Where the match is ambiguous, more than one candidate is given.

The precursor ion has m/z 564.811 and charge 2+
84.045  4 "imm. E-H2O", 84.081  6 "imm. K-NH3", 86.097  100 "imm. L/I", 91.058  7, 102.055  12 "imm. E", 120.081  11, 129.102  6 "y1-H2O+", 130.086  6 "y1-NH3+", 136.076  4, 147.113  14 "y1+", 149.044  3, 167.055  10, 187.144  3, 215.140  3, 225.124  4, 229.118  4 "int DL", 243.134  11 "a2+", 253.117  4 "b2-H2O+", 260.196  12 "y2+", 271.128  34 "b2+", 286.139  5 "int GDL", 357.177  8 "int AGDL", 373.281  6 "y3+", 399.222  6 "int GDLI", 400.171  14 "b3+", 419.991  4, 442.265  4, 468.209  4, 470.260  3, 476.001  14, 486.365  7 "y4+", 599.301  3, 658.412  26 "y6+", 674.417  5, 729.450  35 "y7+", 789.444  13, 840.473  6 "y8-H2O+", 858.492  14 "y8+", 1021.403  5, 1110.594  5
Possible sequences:
1. (fo)-ELEAGDLILK	probable, 85%
Modified residues: formylation on the N-terminus
Calculated mass: 1127.6074 Da
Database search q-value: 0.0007
Source protein: Carboxyl-terminal processing protease (SAMN05444388_101511, A0A1M5GQG6)
Species: Flavobacterium johnsoniae
Order not shown by the fragments: E1-L2, G5-D6

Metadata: The sample was prepared from Flavobacterium johnsoniae. Conditions of this sample: strain: CJ1827 (streptomycin-resistant derivative of ATCC 17061); material: cell lysate; medium: Casitone Yeast Extract (CYE); extract: anti-GFP co-immunoprecipitation after DSSO cross-linking. The digesting enzyme was trypsin. Data were collected on Q Exactive Plus. Where isotope peaks gave a fragment's charge, it was converted to its singly charged m/z.